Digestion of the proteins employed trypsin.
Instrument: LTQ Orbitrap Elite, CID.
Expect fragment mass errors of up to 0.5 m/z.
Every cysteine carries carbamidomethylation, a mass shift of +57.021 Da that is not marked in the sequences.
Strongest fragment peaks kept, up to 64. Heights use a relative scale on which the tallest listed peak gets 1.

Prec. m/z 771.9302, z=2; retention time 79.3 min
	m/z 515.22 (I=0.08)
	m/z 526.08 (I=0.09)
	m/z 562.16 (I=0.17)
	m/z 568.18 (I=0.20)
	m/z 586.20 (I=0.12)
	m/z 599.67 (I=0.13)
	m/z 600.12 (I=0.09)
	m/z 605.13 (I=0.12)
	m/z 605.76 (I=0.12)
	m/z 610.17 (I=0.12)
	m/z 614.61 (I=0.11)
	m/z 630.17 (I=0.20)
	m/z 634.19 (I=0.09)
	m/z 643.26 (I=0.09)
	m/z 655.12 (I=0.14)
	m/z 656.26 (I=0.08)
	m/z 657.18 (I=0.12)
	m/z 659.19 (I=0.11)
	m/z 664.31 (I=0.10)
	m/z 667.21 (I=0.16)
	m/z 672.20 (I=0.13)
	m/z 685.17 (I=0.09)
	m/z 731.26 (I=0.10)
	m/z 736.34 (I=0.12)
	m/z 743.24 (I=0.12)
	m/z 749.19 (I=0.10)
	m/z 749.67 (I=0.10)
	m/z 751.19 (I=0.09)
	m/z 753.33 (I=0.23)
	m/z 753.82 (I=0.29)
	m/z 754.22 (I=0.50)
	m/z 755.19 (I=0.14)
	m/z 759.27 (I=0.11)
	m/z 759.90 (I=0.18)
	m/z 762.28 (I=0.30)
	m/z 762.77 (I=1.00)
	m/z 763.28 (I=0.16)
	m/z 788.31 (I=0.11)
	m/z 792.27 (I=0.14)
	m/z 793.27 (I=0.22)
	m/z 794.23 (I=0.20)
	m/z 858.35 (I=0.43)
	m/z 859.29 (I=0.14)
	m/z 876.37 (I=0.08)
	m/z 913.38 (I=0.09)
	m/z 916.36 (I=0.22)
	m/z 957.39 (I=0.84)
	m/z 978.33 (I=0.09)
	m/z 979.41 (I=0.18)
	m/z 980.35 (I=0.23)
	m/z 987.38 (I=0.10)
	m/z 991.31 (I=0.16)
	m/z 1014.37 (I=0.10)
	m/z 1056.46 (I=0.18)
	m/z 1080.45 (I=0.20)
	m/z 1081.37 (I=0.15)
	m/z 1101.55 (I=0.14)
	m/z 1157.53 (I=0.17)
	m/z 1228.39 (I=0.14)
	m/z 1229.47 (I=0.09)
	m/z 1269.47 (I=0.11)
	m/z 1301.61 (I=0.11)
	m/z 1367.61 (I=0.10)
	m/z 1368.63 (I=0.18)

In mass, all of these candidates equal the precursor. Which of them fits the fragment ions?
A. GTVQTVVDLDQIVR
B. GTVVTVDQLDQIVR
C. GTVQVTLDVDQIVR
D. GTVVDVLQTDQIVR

Answer: A, GTVQTVVDLDQIVR.

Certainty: secure, 99%
Peak labels: precursor-H2O²⁺ 762.77, y8 957.39, y7 858.35, y5 630.17, b6-H2O 568.18, y9 1056.46, b13 1368.63, y10 1157.53, b7-H2O 667.21, y7 iso1 859.29, b6 586.20, y6 743.24, b12 1269.47, y12-NH3 1367.61, b9 913.38, y11²⁺ 643.26, y4 515.22